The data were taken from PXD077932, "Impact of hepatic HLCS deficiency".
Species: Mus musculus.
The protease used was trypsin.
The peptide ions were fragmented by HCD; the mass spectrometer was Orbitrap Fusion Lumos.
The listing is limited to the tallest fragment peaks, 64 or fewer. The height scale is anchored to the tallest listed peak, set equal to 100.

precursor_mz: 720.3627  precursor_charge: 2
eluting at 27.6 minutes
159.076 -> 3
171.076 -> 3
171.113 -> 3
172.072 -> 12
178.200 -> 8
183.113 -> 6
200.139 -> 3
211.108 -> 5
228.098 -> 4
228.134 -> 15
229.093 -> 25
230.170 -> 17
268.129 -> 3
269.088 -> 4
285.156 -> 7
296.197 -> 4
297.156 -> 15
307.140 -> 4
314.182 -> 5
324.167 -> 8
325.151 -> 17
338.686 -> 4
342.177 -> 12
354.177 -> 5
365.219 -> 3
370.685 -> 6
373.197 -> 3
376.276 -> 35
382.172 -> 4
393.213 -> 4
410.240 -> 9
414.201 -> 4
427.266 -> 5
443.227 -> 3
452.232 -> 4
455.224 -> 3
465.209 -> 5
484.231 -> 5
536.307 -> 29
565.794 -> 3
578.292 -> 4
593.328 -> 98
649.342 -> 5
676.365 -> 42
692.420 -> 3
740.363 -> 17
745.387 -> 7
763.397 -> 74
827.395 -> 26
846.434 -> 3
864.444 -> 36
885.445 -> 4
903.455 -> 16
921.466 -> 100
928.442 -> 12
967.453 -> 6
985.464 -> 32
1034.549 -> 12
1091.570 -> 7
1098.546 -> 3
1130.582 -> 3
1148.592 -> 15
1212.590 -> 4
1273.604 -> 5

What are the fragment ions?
{"int(GT)": 159.076, "int(GL)": 171.113, "int(NG)": 172.072, "a2": 200.139, "b2-NH3": 211.108, "b2": 228.134, "int(NGG)": 229.093, "tag ion": 230.170, "b3-NH3": 268.129, "b3": 285.156, "a4": 314.182, "b4-H2O": 324.167, "b4-NH3": 325.151, "b4": 342.177, "y1": 376.276, "y7-H2O(2+)": 484.231, "y2": 536.307, "y9(2+)": 578.292, "y3": 593.328, "y4-CH4SO": 676.365, "y4": 740.363, "y5-CH4SO": 763.397, "y5": 827.395, "y6-CH4SO": 864.444, "y7-CH4SO": 921.466, "y6": 928.442, "y7-H2O": 967.453, "y7": 985.464, "y8-CH4SO": 1034.549, "y9-CH4SO": 1091.570, "y8": 1098.546, "y10-CH4SO": 1148.592, "y10": 1212.590}

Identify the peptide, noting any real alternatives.
LNGGLGTSM(ox)GC(cam)K(tmt)
Est. probability: 99%

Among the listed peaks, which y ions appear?
y1, y2, y3, y4, y5, y6, y7, y8, y9 and y10.

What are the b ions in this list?
b2, b3 and b4.

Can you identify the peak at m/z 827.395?
The signal at m/z 827.395 is annotated y5: the last 5 residues (SMGCK), charge 1+.

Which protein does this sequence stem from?
UTP--glucose-1-phosphate uridylyltransferase (Ugp2, Q91ZJ5), residues 113 to 124.